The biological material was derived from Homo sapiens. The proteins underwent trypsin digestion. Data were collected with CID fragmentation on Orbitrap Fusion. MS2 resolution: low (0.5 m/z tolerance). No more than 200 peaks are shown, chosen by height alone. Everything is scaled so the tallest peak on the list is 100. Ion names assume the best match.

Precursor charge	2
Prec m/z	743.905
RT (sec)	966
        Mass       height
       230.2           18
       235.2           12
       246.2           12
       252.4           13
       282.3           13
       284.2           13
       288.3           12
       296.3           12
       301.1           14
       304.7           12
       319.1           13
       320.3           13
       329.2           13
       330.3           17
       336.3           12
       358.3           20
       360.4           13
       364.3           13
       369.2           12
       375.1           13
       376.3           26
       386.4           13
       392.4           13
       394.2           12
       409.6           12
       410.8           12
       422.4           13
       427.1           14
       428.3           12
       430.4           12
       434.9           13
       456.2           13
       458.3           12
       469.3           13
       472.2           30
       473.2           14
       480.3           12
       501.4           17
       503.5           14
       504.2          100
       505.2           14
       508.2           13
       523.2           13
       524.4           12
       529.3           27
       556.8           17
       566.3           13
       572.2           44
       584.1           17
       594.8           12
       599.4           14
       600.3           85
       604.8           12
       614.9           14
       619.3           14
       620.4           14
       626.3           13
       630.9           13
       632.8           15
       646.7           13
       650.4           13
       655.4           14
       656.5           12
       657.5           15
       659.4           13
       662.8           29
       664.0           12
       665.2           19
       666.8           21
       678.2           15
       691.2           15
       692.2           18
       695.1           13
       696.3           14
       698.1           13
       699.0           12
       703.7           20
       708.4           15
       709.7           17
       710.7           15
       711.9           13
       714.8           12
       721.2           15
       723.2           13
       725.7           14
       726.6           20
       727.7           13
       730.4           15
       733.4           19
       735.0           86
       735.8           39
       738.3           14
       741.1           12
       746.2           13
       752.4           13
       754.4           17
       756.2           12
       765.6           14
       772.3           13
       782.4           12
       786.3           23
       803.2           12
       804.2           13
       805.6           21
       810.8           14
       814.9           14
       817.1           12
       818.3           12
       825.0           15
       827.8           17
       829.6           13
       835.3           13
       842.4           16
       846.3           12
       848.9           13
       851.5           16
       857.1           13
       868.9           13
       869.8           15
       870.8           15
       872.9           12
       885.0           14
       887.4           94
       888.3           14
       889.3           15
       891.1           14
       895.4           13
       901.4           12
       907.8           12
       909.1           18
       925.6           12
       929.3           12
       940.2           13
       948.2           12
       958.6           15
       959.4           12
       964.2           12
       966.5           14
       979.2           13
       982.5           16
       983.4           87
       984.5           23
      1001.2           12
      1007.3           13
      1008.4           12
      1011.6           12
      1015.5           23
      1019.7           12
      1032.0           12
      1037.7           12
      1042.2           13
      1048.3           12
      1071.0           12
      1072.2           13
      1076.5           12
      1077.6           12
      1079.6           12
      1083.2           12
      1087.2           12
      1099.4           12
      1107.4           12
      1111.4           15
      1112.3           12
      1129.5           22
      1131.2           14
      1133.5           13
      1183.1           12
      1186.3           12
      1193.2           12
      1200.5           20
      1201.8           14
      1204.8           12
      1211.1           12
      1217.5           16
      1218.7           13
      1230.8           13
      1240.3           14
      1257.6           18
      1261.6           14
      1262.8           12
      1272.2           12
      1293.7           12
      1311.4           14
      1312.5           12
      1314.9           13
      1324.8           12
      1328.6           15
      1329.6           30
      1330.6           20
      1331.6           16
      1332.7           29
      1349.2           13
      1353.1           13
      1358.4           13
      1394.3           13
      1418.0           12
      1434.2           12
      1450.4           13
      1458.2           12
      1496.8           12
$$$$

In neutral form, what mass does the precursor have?
The calculation (m/z − 1.00728) × 2 returns 1485.795 Da.

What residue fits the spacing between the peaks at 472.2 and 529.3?
The gap equals 57.1 and corresponds to glycine (G), which has a residue mass of 57.0.

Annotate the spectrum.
{"376.3": "y1", "504.2": "y3", "619.3": "y4", "733.4": "y5", "887.4": "y7", "958.6": "y8", "1015.5": "y9", "1129.5": "y10", "1200.5": "y11", "472.2": "b3", "529.3": "b4", "600.3": "b5", "754.4": "b7", "983.4": "b9", "1111.4": "b11", "330.3": "a2", "572.2": "a5", "358.3": "b2 or y1-H2O", "735.0": "prec-H2O++", "735.8": "prec-NH3++", "505.2": "y3 M+1", "888.3": "y7 M+1", "984.5": "b9 M+1", "1112.3": "b11 M+1"}

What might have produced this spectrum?
1. (tmt)-GANGAPGNDGAK(tmt) | 0.99

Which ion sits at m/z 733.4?
m/z 733.4, ion y5, the last 5 residues (NDGAK), charge 1+.